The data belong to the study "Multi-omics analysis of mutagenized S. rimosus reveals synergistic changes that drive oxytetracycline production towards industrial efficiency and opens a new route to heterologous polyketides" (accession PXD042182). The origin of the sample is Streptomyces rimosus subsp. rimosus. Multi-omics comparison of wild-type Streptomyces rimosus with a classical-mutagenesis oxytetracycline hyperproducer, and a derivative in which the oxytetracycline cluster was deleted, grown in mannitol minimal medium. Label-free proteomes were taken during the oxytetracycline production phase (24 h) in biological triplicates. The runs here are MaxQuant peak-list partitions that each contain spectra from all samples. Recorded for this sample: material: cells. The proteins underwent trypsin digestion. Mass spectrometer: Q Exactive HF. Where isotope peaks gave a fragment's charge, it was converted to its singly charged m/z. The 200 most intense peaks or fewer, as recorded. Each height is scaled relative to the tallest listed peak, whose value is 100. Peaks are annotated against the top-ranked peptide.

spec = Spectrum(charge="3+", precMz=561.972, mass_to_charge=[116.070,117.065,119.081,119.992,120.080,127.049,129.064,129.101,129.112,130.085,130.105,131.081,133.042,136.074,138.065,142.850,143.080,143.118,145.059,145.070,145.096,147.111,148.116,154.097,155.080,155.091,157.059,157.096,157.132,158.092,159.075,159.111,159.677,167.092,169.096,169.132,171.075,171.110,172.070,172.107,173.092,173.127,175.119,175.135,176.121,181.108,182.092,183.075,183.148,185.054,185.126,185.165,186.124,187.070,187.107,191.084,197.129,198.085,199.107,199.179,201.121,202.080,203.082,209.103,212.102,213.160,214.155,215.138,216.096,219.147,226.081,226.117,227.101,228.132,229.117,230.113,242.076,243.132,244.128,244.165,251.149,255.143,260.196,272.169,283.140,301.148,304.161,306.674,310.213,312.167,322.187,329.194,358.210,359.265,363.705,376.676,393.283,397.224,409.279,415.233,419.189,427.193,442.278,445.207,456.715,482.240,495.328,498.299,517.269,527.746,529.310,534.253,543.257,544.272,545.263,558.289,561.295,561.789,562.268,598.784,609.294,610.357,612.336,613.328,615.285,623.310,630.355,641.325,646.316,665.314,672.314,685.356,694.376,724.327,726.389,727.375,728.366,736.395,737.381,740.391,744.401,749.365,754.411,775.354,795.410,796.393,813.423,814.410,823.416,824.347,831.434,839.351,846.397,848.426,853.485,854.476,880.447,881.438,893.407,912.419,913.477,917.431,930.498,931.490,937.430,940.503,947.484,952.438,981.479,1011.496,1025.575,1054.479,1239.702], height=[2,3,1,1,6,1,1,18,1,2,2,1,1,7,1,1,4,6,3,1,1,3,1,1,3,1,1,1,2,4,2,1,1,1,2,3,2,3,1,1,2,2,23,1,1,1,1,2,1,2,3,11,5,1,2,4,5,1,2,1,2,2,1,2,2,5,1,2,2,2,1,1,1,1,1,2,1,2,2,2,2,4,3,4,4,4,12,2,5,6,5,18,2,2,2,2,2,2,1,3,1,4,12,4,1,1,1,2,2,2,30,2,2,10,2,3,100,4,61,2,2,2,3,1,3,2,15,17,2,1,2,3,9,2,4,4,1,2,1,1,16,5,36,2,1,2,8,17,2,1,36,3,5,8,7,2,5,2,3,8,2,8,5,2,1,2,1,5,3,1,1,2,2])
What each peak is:
  175.119 y1 +R
  272.169 y2 +P
  329.194 y3 +G
  442.278 y4 +I
  529.310 y5 +S
  630.355 y6 +T
  744.401 y7 +N
  831.434 y8 +S
  930.498 y9 +V
  1239.702 y12 +PVL
  145.059 b2 +GS
  445.207 b5 +DGK
  641.325 b7 +PV
  754.411 b8 +L
  853.485 b9 +V
  940.503 b10 +S
  158.092 y1-NH3
  255.143 y2-NH3
  312.167 y3-NH3
  613.328 y6-NH3
  306.674 y6-H2O++
  726.389 y7-H2O
  727.375 y7-NH3
  363.705 y7-H2O++
  813.423 y8-H2O
  814.410 y8-NH3
  913.477 y9-NH3
  1025.575 y10-H2O
  127.049 b2-H2O
  242.076 b3-H2O
  427.193 b5-H2O
  623.310 b7-H2O
  736.395 b8-H2O
  737.381 b8-NH3
  117.065 a2
  155.080 int GP
  159.111 int VS-CO
  169.096 int VS-H2O
  169.132 int PV-CO
  185.165 int VL-CO
  186.124 int GK
  187.107 int VS
  197.129 int PV
  213.160 int VL
  310.213 int PVL
  409.279 int PVLV
  610.357 int PVLVSN
  176.121 y1 iso1
Ranked matches:
#1 GSDGKPVLVSNTSIGPR (prob. 99%)
Molecular formula: C71H122N22O25 | Calculated mass: 1682.8951 Da | Bond coverage: 12 of 16 | Source protein: V8-like Glu-specific endopeptidase (SRIMR7_10225, A0ABY3YWU0) | Measured neutral mass: 1682.894 Da | Residues whose order the peaks leave open: G1-S2, D3-K5, P6-V7